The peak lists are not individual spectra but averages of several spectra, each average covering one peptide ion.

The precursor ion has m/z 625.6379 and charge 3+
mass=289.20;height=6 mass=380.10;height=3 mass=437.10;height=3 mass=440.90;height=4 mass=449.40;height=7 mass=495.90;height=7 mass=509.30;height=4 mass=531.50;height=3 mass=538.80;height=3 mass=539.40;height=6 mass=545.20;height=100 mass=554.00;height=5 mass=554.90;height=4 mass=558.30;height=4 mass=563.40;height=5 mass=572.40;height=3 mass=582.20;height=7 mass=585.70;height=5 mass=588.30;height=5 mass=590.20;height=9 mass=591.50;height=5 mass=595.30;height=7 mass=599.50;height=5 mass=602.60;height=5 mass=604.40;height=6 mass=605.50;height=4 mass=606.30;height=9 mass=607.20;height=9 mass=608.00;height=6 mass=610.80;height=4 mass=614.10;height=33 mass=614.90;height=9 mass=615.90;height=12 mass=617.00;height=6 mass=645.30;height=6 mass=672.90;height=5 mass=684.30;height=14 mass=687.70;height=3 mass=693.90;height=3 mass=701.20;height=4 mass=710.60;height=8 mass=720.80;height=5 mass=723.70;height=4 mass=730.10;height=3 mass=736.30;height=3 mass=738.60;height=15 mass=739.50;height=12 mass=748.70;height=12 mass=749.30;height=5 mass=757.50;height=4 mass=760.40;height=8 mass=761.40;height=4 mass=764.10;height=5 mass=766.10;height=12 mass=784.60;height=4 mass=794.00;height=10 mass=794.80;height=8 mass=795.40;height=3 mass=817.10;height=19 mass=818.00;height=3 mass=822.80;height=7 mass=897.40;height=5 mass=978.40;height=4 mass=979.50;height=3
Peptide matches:
#1 LEHEIEQVHDNIENR, high, 99%
Mods: none; Explained intensity: 41%; Backbone bonds with an ion: 7 of 14; Protein: Uncharacterized protein C4H3.14c (SPAC4H3.14c, Q10221); Taxon: Schizosaccharomyces pombe; Stretches of unproven order: L1-E2, I5-V8, N11-E13, N14-R15
Annotation:
y13^3: 545.20
y13^2: 817.10
y11^2: 684.30
y12^2: 748.70
b10^2: 615.90
b13^2: 794.00
b10-18^2 or b10-17^2: 607.20
y6: 760.40
y2: 289.20
y5: 645.30
y7: 897.40
b4: 509.30
y6 M+1: 761.40
b3: 380.10

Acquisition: The material is from Schizosaccharomyces pombe. Tandem mass spectra were obtained by CID. Fragment m/z values are accurate only to about 0.5.